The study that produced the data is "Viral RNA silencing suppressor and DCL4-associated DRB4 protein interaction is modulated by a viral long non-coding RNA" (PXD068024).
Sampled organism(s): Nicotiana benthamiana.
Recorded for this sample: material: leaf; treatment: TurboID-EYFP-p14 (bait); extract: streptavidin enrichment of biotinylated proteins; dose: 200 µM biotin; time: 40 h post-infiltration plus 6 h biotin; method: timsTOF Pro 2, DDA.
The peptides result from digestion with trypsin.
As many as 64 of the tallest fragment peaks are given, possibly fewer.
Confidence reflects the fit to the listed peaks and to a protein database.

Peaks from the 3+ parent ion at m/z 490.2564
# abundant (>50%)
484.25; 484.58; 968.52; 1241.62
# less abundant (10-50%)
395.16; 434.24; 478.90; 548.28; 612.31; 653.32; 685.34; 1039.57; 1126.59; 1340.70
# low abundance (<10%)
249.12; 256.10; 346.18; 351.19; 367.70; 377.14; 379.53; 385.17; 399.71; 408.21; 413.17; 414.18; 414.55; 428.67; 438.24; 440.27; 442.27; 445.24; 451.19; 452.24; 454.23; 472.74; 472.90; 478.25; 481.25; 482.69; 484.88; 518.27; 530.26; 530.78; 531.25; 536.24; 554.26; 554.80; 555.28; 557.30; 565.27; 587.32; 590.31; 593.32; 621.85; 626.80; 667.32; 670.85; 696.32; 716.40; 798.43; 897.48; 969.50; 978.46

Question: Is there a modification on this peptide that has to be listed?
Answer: None to report.

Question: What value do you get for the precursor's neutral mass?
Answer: Result 1467.747 Da; calc: (m/z − 1.00728) × 3.

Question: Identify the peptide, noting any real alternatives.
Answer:
- QVDSAAVLHNASTR (99%)

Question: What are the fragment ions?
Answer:
346.18,y3-NH3
399.71,y7(2+)
413.17,b4-NH3
414.55,y12(3+)
434.24,y4
452.24,b9-H2O(2+)
484.25,p-H2O(3+)
484.58,p-NH3(3+)
518.27,b10(2+)
530.26,y5-H2O
531.25,y5-NH3
548.28,y5
554.26,b6-H2O
554.80,y11-H2O(2+)
555.28,y11-NH3(2+)
612.31,y12-H2O(2+)
653.32,b7-H2O
667.32,y6-H2O
670.85,y13(2+)
685.34,y6
798.43,y7
897.48,y8
968.52,y9
1039.57,y10
1126.59,y11
1241.62,y12
1340.70,y13